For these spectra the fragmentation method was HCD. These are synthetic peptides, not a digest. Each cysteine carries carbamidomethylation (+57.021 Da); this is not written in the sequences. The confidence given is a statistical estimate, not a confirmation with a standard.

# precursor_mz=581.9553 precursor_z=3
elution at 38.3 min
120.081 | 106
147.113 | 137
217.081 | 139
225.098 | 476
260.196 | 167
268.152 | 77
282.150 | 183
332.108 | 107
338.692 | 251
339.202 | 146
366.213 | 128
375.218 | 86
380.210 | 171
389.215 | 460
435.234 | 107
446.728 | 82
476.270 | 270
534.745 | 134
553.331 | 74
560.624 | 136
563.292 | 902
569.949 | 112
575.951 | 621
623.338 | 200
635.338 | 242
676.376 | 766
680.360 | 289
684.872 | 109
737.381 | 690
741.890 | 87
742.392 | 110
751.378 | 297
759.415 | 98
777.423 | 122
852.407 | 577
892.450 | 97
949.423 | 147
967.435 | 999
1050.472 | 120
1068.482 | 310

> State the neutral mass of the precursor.
The calculation (m/z − 1.00728) × 3 returns 1742.844 Da.

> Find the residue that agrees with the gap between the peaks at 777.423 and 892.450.
Taking the difference yields 115.027, in agreement with aspartate (D), residue mass 115.027.

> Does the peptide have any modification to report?
No.

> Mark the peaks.
y1 +K (147.113), y2 +I (260.196), y4 +SE (476.270), y5 +F (623.338), y6 +G (680.360), y7 +G (737.381), y8 +D (852.407), y9 +D (967.435), y10 +T (1068.482), y10^2 (534.745), b2 +SH (225.098), b4 +PL (435.234), b5 +Q (563.292), b5^2 (282.150), b6 +L (676.376), b6^2 (338.692), b7 +T (777.423), b7^2 (389.215), b8 +D (892.450), b8^2 (446.728), y9-H2O (949.423), y10-H2O (1050.472), y14-H2O^2 (751.378), b7-H2O (759.415), b7-H2O^2 (380.210), p-H2O^3 (575.951), TD internal (217.081), TDD internal (332.108), PLQ internal (339.202), PLQLT internal (553.331), imm F (120.081)

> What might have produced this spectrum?
SHPLQLTDDGGFSEIK
Probability: 0.99

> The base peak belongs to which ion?
The identity of the m/z 967.435 peak is y9: the last 9 residues (DDGGFSEIK), charge 1+.

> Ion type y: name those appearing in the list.
y1, y2, y4, y5, y6, y7, y8, y9 and y10.

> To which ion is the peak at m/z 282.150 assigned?
Ion: b5^2. m/z: 282.150. Corresponds to the first 5 residues (SHPLQ), charge 2+.

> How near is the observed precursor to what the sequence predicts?
A theoretical m/z of 581.9565 puts the error at -2.0 ppm.